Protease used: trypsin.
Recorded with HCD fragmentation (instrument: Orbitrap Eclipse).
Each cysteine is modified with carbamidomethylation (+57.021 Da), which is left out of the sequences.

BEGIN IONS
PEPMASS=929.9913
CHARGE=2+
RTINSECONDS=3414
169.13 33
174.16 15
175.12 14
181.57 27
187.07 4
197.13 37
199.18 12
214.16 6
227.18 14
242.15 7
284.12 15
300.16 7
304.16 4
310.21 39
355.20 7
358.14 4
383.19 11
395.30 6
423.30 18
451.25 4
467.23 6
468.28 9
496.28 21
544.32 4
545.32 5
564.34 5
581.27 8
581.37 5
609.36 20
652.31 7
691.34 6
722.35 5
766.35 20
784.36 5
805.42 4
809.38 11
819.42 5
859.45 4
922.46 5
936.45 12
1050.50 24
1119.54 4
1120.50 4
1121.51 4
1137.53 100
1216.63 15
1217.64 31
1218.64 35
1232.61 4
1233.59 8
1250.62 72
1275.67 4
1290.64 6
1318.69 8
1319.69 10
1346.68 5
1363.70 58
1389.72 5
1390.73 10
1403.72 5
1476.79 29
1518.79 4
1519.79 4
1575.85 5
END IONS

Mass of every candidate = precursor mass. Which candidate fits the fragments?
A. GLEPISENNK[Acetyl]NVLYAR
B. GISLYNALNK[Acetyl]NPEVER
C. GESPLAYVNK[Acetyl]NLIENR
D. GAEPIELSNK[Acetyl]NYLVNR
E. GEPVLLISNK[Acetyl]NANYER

E, GEPVLLISNK[Acetyl]NANYER. In terms of matched b and y ions, the counts are 2 for A, 2 for B, 2 for C, 1 for D and 18 for E.

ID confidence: firm
Peak identities: internal PV-CO 169.13 | y1 175.12 | b2 187.07 | internal PV 197.13 | internal LL-CO 199.18 | internal LL 227.18 | b3 284.12 | y2 304.16 | internal PVL 310.21 | a4 355.20 | b4 383.19 | internal PVLL 423.30 | y3 467.23 | a5 468.28 | b5 496.28 | y4 581.27 | a6 581.37 | b6 609.36 | y5 652.31 | y6 766.35 | y7 936.45 | y8 1050.50 | y9-NH3 1120.50 | y9-NH3 isotope 1121.51 | y9 1137.53 | y10-H2O 1232.61 | y10-NH3 1233.59 | y10 1250.62 | y11-NH3 1346.68 | y11 1363.70 | y12 1476.79 | y13 1575.85